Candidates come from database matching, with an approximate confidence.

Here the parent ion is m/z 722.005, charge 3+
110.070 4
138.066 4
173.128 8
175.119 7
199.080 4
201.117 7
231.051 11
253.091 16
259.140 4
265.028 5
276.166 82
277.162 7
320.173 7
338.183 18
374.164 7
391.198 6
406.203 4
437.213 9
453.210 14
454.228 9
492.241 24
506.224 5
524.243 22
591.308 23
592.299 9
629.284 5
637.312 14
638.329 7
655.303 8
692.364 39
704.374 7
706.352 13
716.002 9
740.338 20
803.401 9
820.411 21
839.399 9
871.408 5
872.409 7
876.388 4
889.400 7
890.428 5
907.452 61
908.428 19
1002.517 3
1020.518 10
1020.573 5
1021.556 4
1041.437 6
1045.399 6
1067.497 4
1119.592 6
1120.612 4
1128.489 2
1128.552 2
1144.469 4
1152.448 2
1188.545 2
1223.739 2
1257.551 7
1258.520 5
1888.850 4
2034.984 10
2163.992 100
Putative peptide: SLHDALC(+305.07)VLSQTVTDTR
Confidence: 0.85
Next best: none found
Modified residues: glutathionylation on C7 | Theoretical neutral mass: 2162.9936 Da | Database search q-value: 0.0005
Assignments: 2163.99 -> p; 276.17 -> y2; 907.45 -> y8; 692.36 -> y6; 492.24 -> y4; 591.31 -> y5; 524.24 -> b5; 820.41 -> y7; 338.18 -> b3; 253.09 -> internal HD; 453.21 -> b4; 1020.52 -> y9; 716.00 -> p-H2O³⁺; 803.40 -> y7-NH3; 454.23 -> y8²⁺; 437.21 -> internal LHDA; 173.13 -> a2; 655.30 -> y15³⁺; 1257.55 -> b9; 320.17 -> b3-H2O; 175.12 -> y1; 374.16 -> y3-NH3; 1045.40 -> b7; 1119.59 -> y10; 391.20 -> y3; 890.43 -> y8-NH3; 629.28 -> b9²⁺; 110.07 -> imm. H; 259.14 -> y2-NH3; 1144.47 -> b8; 1888.85 -> b15; 1002.52 -> y9-H2O

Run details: Sample conditions: organism: Hordeum vulgare; strain: Golden Promise; material: embryo; extract: phosphopeptide enrichment (HAMMOC, titania). The digestion used trypsin. Instrument: TripleTOF 5600.